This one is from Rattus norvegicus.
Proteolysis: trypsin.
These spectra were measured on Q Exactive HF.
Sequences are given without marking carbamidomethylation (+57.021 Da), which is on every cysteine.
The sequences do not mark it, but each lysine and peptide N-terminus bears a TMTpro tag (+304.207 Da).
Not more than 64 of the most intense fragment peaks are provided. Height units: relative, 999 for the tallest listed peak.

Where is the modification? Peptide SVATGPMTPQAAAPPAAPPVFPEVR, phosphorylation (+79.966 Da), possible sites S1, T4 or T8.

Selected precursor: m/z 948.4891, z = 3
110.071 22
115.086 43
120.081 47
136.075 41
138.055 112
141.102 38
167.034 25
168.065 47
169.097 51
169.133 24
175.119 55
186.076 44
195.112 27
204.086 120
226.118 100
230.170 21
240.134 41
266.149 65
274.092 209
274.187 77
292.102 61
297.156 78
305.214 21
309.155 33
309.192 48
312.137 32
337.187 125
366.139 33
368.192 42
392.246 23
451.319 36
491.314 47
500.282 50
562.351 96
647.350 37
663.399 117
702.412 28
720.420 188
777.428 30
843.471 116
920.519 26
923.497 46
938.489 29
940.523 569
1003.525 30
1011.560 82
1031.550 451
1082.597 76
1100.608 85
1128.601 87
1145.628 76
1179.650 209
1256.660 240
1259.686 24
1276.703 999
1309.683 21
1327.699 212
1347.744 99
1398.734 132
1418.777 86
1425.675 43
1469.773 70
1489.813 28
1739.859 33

Modification at T8 explains b4 at 663.399 and b5 at 720.420; modification at T4 does not. Judged by b3 at 562.351, b4 at 663.399 and b5 at 720.420, the fit is to T8 and not to S1. Localized to T8: SVATGPMT(+79.97)PQAAAPPAAPPVFPEVR.

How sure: 0.99
Assigned peaks: 1276.703 (y12); 940.523 (y8); 1031.550 (b8-H3PO4); 1256.660 (b10-H3PO4); 1327.699 (b11-H3PO4); 1179.650 (y11); 720.420 (b5); 1398.734 (b12-H3PO4); 337.187 (int. AAPP); 663.399 (b4); 843.471 (y7); 226.118 (int. PQ); 1347.744 (y13); 562.351 (b3); 1128.601 (b9-H3PO4); 1418.777 (y14); 1011.560 (y9); 297.156 (int. PQA); 274.187 (y2); 1082.597 (y10); 1469.773 (b13-H3PO4); 266.149 (int. APP); 175.119 (y1); 169.097 (int. AP); 500.282 (y4); 491.314 (b2); 120.081 (Imm-F); 923.497 (y8-NH3); 1425.675 (b11); 368.192 (int. PQAA); 240.134 (int. AAP); 141.102 (int. AP-CO); 647.350 (y5); 1489.813 (y15); 702.412 (b5-H2O); 195.112 (int. PP); 1259.686 (y12-NH3); 392.246 (b1); 305.214 (cleaved tag)